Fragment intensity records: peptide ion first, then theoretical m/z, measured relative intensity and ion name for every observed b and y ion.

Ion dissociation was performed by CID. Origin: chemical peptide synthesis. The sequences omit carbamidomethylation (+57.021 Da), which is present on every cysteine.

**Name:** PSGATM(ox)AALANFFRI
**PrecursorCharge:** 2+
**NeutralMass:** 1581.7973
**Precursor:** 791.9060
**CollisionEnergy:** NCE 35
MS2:
242.114=3 = b3
288.203=12 = y2
313.151=9 = b4
414.198=6 = b5
435.271=22 = y3
476.274=1 = y8²⁺
561.234=6 = b6
582.340=34 = y4
585.310=1 = y10²⁺
632.271=14 = b7
635.834=2 = y11²⁺
671.353=1 = y12²⁺
696.383=71 = y5
699.864=1 = y13²⁺
703.308=26 = b8
726.359=83 = b14²⁺
743.380=3 = y14²⁺
767.420=100 = y6
816.392=20 = b9
880.504=84 = y7
887.429=22 = b10
951.541=74 = y8
1001.472=12 = b11
1022.578=58 = y9
1148.541=7 = b12
1169.614=28 = y10
1270.661=28 = y11
1295.609=6 = b13
1341.698=5 = y12
1398.720=11 = y13
1451.710=1 = b14
1485.752=4 = y14

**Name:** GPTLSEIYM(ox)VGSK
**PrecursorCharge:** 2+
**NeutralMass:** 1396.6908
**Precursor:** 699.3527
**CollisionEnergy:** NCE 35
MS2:
234.145=6 = y2
256.129=9 = b3
291.166=21 = y3
369.213=11 = b4
390.235=25 = y4
407.212=1 = y7²⁺
456.245=8 = b5
471.734=1 = y8²⁺
515.250=1 = y9²⁺
537.270=26 = y5
571.792=3 = y10²⁺
585.288=14 = b6
622.316=3 = y11²⁺
670.842=9 = y12²⁺
813.417=48 = y7
861.435=15 = b8
942.460=49 = y8
1008.471=15 = b9
1029.492=100 = y9
1107.539=26 = b10
1142.576=18 = y10
1164.561=15 = b11
1243.624=6 = y11
1251.593=6 = b12

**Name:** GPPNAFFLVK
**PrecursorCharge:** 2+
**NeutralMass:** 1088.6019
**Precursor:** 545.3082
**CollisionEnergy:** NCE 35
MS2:
155.081=2 = b2
246.181=3 = y2
252.134=2 = b3
327.205=1 = y5²⁺
359.265=5 = y3
362.723=1 = y6²⁺
366.177=2 = b4
419.745=1 = y7²⁺
437.214=6 = b5
468.271=36 = y8²⁺
506.334=8 = y4
516.797=12 = y9²⁺
584.283=4 = b6
653.402=16 = y5
724.439=8 = y6
731.351=3 = b7
838.482=10 = y7
844.435=4 = b8
935.535=100 = y8
943.504=11 = b9

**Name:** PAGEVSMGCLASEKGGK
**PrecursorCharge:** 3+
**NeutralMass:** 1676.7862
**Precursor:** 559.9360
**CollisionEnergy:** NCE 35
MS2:
169.097=3 = b2
195.129=1 = y4²⁺
204.134=1 = y2
226.119=2 = b3
261.156=4 = y3
303.166=2 = y6²⁺
338.685=3 = y7²⁺
355.161=8 = b4
389.251=5 = y4
395.227=3 = y8²⁺
454.230=9 = b5
475.242=4 = y9²⁺
503.753=7 = y10²⁺
518.293=3 = y5
541.262=6 = b6
569.273=2 = y11²⁺
605.325=19 = y6
612.789=17 = y12²⁺
662.323=21 = y13²⁺
672.302=4 = b7
676.362=24 = y7
726.845=5 = y14²⁺
729.324=2 = b8
737.837=1 = b15²⁺
755.355=100 = y15²⁺
766.348=2 = b16²⁺
789.446=7 = y8
790.874=57 = y16²⁺
889.354=8 = b9
949.477=2 = y9
1002.438=3 = b10
1006.499=3 = y10
1073.475=1 = b11
1137.539=1 = y11
1160.507=1 = b12
1224.571=1 = y12
1289.550=1 = b13
1323.640=1 = y13

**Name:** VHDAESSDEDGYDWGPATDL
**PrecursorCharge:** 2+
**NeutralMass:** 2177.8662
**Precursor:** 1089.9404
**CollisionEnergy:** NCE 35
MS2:
348.177=2 = y3
352.162=2 = b3
419.214=1 = y4
423.199=1 = b4
516.266=26 = y5
552.241=7 = b5
571.715=1 = b11²⁺
573.288=38 = y6
639.273=3 = b6
653.247=1 = b12²⁺
710.760=1 = b13²⁺
726.305=4 = b7
759.367=32 = y7
803.800=1 = b14²⁺
832.311=1 = b15²⁺
841.332=13 = b8
874.394=22 = y8
880.837=4 = b16²⁺
916.356=14 = b17²⁺
966.880=27 = b18²⁺
970.375=21 = b9
1024.393=41 = b19²⁺
1037.457=6 = y9
1040.406=2 = y19²⁺
1094.479=1 = y10
1142.423=8 = b11
1209.506=10 = y11
1305.487=61 = b12
1338.548=8 = y12
1420.514=56 = b13
1453.575=4 = y13
1540.607=5 = y14
1606.593=100 = b14
1627.639=11 = y15
1663.614=59 = b15
1756.682=1 = y16
1760.667=1 = b16
1827.719=1 = y17
1831.704=10 = b17
1932.752=1 = b18
1942.746=1 = y18

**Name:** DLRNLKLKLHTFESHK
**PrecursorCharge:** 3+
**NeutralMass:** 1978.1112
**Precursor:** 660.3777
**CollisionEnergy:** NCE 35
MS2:
186.106=1 = y3²⁺
193.113=1 = b3²⁺
229.118=2 = b2
250.135=1 = b4²⁺
284.172=2 = y2
324.161=1 = y5²⁺
371.204=6 = y3
385.219=5 = b3
427.266=5 = b7²⁺
443.214=5 = y7²⁺
491.314=20 = b8²⁺
499.262=8 = b4
499.756=8 = y8²⁺
500.246=6 = y4
547.856=19 = b9²⁺
612.346=19 = b5
616.385=100 = b10²⁺
620.346=15 = y10²⁺
647.315=15 = y5
666.909=3 = b11²⁺
684.393=3 = y11²⁺
740.441=17 = b6
740.443=17 = b12²⁺
748.362=22 = y6
797.957=7 = y13²⁺
804.965=40 = b13²⁺
848.481=21 = b14²⁺
853.525=33 = b7
885.421=22 = y7
917.010=93 = b15²⁺
932.549=3 = y15²⁺
981.620=13 = b8
998.505=10 = y8
1094.704=5 = b9
1126.600=1 = y9
1231.763=1 = b10
1239.684=1 = y10
1367.779=1 = y11
1480.863=1 = y12

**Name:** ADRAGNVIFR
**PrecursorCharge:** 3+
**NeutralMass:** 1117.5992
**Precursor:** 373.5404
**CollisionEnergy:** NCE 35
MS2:
161.597=1 = y2²⁺
172.090=1 = b3²⁺
175.119=2 = y1
187.071=1 = b2
207.608=1 = b4²⁺
218.139=17 = y3²⁺
236.119=1 = b5²⁺
267.674=8 = y4²⁺
293.141=7 = b6²⁺
322.187=79 = y2
324.695=2 = y5²⁺
342.675=40 = b7²⁺
343.172=40 = b3
353.206=1 = y6²⁺
388.724=1 = y7²⁺
399.217=15 = b8²⁺
414.210=1 = b4
435.271=100 = y3
466.775=6 = y8²⁺
471.231=3 = b5
472.751=1 = b9²⁺
524.288=3 = y9²⁺
534.340=8 = y4
585.274=13 = b6
648.383=1 = y5
684.342=24 = b7
705.404=1 = y6
776.441=1 = y7
797.426=1 = b8

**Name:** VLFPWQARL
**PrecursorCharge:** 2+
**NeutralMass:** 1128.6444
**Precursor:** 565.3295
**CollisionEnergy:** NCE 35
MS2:
213.160=19 = b2
288.203=2 = y2
337.193=1 = y5²⁺
359.240=4 = y3
360.228=18 = b3
385.719=18 = y6²⁺
457.281=1 = b4
459.253=100 = y7²⁺
487.299=2 = y4
499.782=22 = b8²⁺
515.795=2 = y8²⁺
643.360=1 = b5
673.378=2 = y5
770.431=71 = y6
771.419=23 = b6
842.456=1 = b7
917.499=30 = y7
998.557=1 = b8
1030.583=1 = y8

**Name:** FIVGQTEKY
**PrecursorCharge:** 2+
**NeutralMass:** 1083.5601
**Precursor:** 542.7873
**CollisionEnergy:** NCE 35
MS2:
182.081=12 = y1
261.160=44 = b2
310.176=11 = y2
360.228=13 = b3
363.177=1 = y6²⁺
412.711=12 = y7²⁺
417.250=1 = b4
439.219=4 = y3
452.250=39 = b8²⁺
469.253=1 = y8²⁺
545.308=1 = b5
646.356=3 = b6
668.325=5 = y5
725.346=44 = y6
775.398=15 = b7
824.415=100 = y7
903.493=23 = b8
937.499=2 = y8

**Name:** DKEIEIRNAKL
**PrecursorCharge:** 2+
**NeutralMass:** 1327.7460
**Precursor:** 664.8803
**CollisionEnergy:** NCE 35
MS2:
244.129=8 = b2
260.197=6 = y2
301.193=1 = y5²⁺
308.153=1 = b5²⁺
331.234=2 = y3
364.695=1 = b6²⁺
373.172=17 = b3
422.256=1 = y7²⁺
445.277=2 = y4
478.798=3 = y8²⁺
486.256=12 = b4
499.767=2 = b8²⁺
535.285=10 = b9²⁺
543.319=12 = y9²⁺
599.333=100 = b10²⁺
601.378=23 = y5
607.367=78 = y10²⁺
615.298=11 = b5
714.462=32 = y6
728.383=8 = b6
843.505=36 = y7
884.484=7 = b7
956.589=38 = y8
998.527=4 = b8
1069.564=24 = b9
1085.631=26 = y9
1197.659=1 = b10

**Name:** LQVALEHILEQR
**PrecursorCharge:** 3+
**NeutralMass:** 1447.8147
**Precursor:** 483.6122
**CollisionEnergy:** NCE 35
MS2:
152.092=1 = y2²⁺
175.119=1 = y1
216.614=1 = y3²⁺
242.150=12 = b2
273.156=1 = y4²⁺
303.178=2 = y2
329.698=1 = y5²⁺
341.218=3 = b3
396.224=1 = b7²⁺
398.227=1 = y6²⁺
412.255=1 = b4
432.220=1 = y3
452.766=1 = b8²⁺
462.749=1 = y7²⁺
509.308=1 = b9²⁺
519.291=4 = y8²⁺
525.340=1 = b5
545.304=3 = y4
554.809=15 = y9²⁺
573.830=1 = b10²⁺
604.343=100 = y10²⁺
637.859=1 = b11²⁺
654.382=1 = b6
658.388=1 = y5
668.373=3 = y11²⁺
791.441=1 = b7
795.447=1 = y6
904.525=1 = b8
924.490=1 = y7
1017.609=1 = b9
1037.574=1 = y8
1108.611=1 = y9
1146.652=1 = b10